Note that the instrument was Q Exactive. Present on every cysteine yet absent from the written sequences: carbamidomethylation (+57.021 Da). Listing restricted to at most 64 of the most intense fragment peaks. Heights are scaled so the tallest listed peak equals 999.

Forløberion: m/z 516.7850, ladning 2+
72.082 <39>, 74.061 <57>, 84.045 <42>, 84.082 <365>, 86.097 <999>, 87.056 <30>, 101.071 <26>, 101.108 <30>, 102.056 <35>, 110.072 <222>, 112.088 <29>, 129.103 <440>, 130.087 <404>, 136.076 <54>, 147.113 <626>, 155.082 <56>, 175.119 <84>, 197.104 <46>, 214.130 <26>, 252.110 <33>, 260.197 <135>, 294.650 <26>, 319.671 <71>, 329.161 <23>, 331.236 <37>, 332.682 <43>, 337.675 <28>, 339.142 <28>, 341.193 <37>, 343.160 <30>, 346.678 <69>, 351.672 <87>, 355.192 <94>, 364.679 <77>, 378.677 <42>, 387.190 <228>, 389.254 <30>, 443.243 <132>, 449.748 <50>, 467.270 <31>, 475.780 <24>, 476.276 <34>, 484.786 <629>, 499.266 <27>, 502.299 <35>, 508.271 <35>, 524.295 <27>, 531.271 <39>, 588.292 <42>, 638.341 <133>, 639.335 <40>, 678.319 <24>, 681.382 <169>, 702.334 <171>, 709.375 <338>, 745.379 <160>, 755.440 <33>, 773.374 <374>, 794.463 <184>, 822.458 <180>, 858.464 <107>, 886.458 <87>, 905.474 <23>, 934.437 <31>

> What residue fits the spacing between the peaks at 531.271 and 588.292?
The spacing of 57.021 matches glycine (G), whose residue mass is 57.021.

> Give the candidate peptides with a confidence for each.
GRGM[Oxidation]LGNAIK (99%)

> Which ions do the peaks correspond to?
{"imm K-NH3": 84.08, "imm L/I": 86.10, "imm N": 87.06, "imm K": 101.11, "imm R-NH3": 112.09, "y1-H2O+": 129.10, "y1-NH3+": 130.09, "y1+": 147.11, "b2-NH3+": 197.10, "b2+": 214.13, "y2+": 260.20, "b6++": 294.65, "y3+": 331.24, "b7-NH3++": 343.16, "b7++": 351.67, "b8-NH3++": 378.68, "b8++": 387.19, "b5-CH4SO+": 467.27, "parent-CH4SO++": 484.79, "y5+": 502.30, "parent-NH3++": 508.27, "b6-CH4SO+": 524.30, "b5+": 531.27, "b6+": 588.29, "b7-CH4SO+": 638.34, "b7-CH4SO+ 13C": 639.34, "b7+": 702.33, "b8-CH4SO+": 709.38, "a8+": 745.38, "y8-CH4SO+": 755.44, "b8+": 773.37, "b9-CH4SO+": 822.46, "a9+": 858.46, "b9+": 886.46}

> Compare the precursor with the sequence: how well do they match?
m/z (calc) = 516.7846; error = +0.8 ppm.

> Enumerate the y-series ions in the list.
y1, y2, y3 and y5.

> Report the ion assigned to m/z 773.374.
m/z 773.374 is identified as b8+, representing the first 8 residues (GRGMLGNA), charge 1+.